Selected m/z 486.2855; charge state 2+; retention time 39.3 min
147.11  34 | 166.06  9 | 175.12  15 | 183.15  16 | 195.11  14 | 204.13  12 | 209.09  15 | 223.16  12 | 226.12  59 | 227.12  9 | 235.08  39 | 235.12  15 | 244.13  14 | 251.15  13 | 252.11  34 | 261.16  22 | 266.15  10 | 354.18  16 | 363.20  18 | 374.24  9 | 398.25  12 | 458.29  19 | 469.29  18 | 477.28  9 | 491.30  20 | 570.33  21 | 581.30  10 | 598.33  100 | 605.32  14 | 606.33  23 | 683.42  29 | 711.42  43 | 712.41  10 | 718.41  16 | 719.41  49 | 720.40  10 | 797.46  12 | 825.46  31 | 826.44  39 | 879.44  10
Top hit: RQLAELNK
Confidence: secure, 99%
Other candidates: -
Modified residues: none; Precursor mass error: +0.5 ppm; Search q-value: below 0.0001; Protein match: Ubiquitin-conjugating enzyme E2 G1 (UBE2G1, P62253); Protein's organism: Homo sapiens; Measured neutral mass: 970.556 Da; Residues whose order the peaks leave open: R1-L3
Fragment assignments: 147.11 = y1; 244.13 = y2-NH3; 261.16 = y2; 374.24 = y3; 398.25 = b3; 469.29 = b4; 477.28 = parent-H2O++; 570.33 = a5; 581.30 = b5-NH3; 598.33 = b5; 683.42 = a6; 711.42 = b6; 797.46 = y7-H2O; 825.46 = b7

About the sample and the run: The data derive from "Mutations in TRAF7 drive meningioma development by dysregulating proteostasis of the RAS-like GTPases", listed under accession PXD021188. The sample derives from Homo sapiens. Recorded for this sample: material: primary meningeal cells; extract: tryptic digest, total proteome. Enzyme: trypsin. What were the spectra measured on? Q Exactive HF.